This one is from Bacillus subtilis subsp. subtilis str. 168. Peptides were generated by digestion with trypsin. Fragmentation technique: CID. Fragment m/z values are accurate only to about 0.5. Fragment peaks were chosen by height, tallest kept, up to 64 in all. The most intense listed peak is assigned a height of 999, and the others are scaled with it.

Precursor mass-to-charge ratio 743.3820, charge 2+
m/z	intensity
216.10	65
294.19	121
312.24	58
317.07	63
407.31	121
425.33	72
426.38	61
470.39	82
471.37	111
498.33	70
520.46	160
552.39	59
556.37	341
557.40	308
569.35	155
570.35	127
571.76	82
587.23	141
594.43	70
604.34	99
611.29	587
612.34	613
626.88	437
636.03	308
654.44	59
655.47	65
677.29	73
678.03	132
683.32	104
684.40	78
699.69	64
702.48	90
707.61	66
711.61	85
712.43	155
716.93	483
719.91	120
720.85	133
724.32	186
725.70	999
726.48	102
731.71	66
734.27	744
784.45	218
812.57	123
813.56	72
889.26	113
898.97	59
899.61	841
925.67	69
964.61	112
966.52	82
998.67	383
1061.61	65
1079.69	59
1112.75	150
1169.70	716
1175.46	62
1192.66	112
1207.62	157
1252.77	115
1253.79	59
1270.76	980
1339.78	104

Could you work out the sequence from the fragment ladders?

Precursor m/z 743.3820 at 2+ works out to 1484.749 Da neutral mass.

y series, C-terminal end first, starting from the mass of water plus a proton (19.018):
y2 294.19: +275.17 = a gap that may be C(+57.02) + D, or F + K/Q, or K/Q + M(+15.99) (this step gives no order)
y3 407.31: +113.12 = L/I
y4 520.46: +113.15 = L/I
y6 784.45: +263.99 = a gap that may be T + Y (this step gives no order)
y7 899.61: +115.16 = D
y8 998.67: +99.06 = V
y9 1112.75: +114.08 = N
y10 1169.70: +56.95 = G
y11 1270.76: +101.06 = T
Going from the last y ion to the whole peptide (MH+): 215.00 = a gap that may be K/Q + S, or N + T (this step gives no order)

b ions in order from the N-terminus, measured from a proton (1.007):
b2 216.10: +215.09 = a gap that may be K/Q + S, or N + T (this step gives no order)
b 587.23: +371.13 = an unassigned stretch
b 702.48: +115.25 = D
b 966.52: +264.04 = a gap that may be T + Y (this step gives no order)
b 1079.69: +113.17 = L/I
b 1192.66: +112.97 = L/I
b 1339.78: +147.12 = F
Spacing between the final b ion and MH+ minus water: 127.97 = K/Q

What the steps support is <gap 215.09>TGNVD<gap 264.04>LLF(K/Q); they leave the rest open. Any L could be I.

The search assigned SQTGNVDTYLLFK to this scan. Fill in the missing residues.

215.09 = SQ (calculated 215.091)
264.04 = TY (calculated 264.111)
Peptide mass: 1484.751 Da (calculated).

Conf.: almost certain
Annotated peaks: 294.19 (y2); 407.31 (y3); 520.46 (y4); 784.45 (y6); 899.61 (y7); 998.67 (y8); 1112.75 (y9); 1169.70 (y10); 1270.76 (y11); 636.03 (y11^2+); 216.10 (b2); 587.23 (b6); 702.48 (b7); 966.52 (b9); 1079.69 (b10); 1192.66 (b11); 1339.78 (b12); 1252.77 (y11-18); 470.39 (b5-18); 471.37 (b5-17); 569.35 (b6-18); 1061.61 (b10-18); 734.27 (precursor-18^2+)